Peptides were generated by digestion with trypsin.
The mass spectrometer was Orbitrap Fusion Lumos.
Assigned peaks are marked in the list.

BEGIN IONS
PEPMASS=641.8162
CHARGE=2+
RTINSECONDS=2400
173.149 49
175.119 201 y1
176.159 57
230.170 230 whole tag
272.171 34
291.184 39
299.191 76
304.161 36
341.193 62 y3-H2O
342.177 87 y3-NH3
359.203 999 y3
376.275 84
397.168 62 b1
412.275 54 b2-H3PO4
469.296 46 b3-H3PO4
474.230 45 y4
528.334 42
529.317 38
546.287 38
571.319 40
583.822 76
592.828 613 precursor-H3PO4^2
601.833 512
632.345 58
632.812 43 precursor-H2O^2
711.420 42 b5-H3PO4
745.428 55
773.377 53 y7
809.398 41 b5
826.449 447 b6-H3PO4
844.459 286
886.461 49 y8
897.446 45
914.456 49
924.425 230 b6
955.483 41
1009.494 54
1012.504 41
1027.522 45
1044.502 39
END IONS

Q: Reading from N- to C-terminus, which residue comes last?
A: Arginine, R.

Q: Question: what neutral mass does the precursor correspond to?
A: Computed: 1281.618 Da. Method: (m/z − 1.00728) × 2.

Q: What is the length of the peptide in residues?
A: It contains 9 residues.

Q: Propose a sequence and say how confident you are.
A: (tmt)-S(ph)LGLEDPSR, almost certain

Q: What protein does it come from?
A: DDB1- and CUL4-associated factor 6 (Dcaf6, Q9DC22), residues 18 to 26.

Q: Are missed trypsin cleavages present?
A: The peptide contains none.

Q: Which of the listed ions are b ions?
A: b1, b5 and b6.